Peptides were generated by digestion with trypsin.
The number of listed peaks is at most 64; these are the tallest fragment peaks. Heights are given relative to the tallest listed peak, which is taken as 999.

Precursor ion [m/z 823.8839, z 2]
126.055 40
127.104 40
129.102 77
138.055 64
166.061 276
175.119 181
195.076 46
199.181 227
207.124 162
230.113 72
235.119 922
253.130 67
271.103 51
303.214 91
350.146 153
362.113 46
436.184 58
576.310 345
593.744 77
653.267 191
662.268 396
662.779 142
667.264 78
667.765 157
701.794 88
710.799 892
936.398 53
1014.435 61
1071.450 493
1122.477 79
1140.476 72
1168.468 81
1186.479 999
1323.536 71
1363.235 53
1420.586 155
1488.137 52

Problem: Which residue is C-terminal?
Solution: The residue is arginine (R).

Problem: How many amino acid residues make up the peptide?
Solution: Residue count: 14.

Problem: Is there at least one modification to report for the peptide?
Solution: Yes, this peptide has deamidation on N5 and carbamidomethylation on C8.

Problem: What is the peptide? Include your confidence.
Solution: LIPHN(deam)GYC(cam)DGKSER - very high

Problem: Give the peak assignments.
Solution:
m/z 175.119: y1
m/z 1014.435: y8
m/z 1186.479: y10
m/z 593.744: y10²⁺
m/z 1323.536: y11
m/z 662.268: y11²⁺
m/z 1420.586: y12
m/z 710.799: y12²⁺
m/z 576.310: b5
m/z 1071.450: b9
m/z 1168.468: y10-H2O
m/z 653.267: y11-H2O²⁺
m/z 701.794: y12-H2O²⁺
m/z 199.181: a2
m/z 207.124: int(PH-CO)
m/z 235.119: int(PH)
m/z 350.146: int(PHN(deam))

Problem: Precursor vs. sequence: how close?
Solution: Since the calculated m/z is 823.8832, the error works out to +0.8 ppm.